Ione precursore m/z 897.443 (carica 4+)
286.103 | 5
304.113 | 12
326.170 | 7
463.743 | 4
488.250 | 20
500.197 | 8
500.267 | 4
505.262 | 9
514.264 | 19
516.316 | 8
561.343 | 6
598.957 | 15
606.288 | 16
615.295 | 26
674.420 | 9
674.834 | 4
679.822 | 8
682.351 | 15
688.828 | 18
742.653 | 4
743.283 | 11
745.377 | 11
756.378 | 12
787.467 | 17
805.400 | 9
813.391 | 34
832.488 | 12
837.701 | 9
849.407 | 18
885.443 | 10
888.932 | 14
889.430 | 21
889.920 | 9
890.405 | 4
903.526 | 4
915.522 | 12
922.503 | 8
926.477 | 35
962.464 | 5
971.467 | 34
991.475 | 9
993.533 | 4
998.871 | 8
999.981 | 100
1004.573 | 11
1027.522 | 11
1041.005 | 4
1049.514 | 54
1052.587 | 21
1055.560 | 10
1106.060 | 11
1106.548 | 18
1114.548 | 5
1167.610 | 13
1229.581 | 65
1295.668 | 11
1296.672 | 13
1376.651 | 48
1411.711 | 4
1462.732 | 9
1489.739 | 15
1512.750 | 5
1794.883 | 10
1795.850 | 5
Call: EARPDIMLTSDFIVGFPGETDQDHQGTLELVR, 98%
PTMs: none
Explained intensity: 79%
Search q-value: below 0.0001
Residues whose order the peaks leave open: E1-I6, G18-E19, T20-D21, G26-L28, E29-R32
Fragment matches:
286.103 | 5 TSD-H2O internal
304.113 | 12 TSD internal
326.170 | 7 PDI internal
463.743 | 4 b8^2+
488.250 | 20 n/a
500.197 | 8 PGETD internal
500.267 | 4 n/a
505.262 | 9 b9-H2O^2+
514.264 | 19 b9^2+
516.316 | 8 y4
561.343 | 6 n/a
598.957 | 15 y16^3+
606.288 | 16 b11-H2O^2+
615.295 | 26 b11^2+
674.420 | 9 n/a
674.834 | 4 n/a
679.822 | 8 b12-H2O^2+
682.351 | 15 b6
688.828 | 18 b12^2+
742.653 | 4 n/a
743.283 | 11 n/a
745.377 | 11 b13^2+
756.378 | 12 y13^2+
787.467 | 17 y7
805.400 | 9 n/a
813.391 | 34 b7
832.488 | 12 n/a
837.701 | 9 n/a
849.407 | 18 y15^2+
885.443 | 10 n/a
888.932 | 14 y16-H2O^2+
889.430 | 21 y16-H2O^2+ M+1
889.920 | 9 n/a
890.405 | 4 n/a
903.526 | 4 n/a
915.522 | 12 y8
922.503 | 8 n/a
926.477 | 35 b8
962.464 | 5 y17-H2O^2+
971.467 | 34 y17^2+
991.475 | 9 y18-NH3^2+
993.533 | 4 n/a
998.871 | 8 n/a
999.981 | 100 y18^2+
1004.573 | 11 n/a
1027.522 | 11 b9
1041.005 | 4 y19-NH3^2+
1049.514 | 54 y19^2+
1052.587 | 21 y9
1055.560 | 10 n/a
1106.060 | 11 y20^2+
1106.548 | 18 n/a
1114.548 | 5 b10
1167.610 | 13 y10
1229.581 | 65 b11
1295.668 | 11 y11
1296.672 | 13 y11 M+1
1376.651 | 48 b12
1411.711 | 4 n/a
1462.732 | 9 n/a
1489.739 | 15 b13
1512.750 | 5 n/a
1794.883 | 10 n/a
1795.850 | 5 n/a

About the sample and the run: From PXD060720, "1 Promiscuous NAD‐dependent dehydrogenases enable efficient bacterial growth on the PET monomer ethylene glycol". Sample source (organism): Paracoccus denitrificans SD1. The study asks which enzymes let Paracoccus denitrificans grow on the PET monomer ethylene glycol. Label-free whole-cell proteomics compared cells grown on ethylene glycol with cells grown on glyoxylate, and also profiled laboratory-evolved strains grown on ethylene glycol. Sample conditions: material: cells. Protein digestion was performed with trypsin. Instrument = Orbitrap Exploris 480; fragmentation = HCD.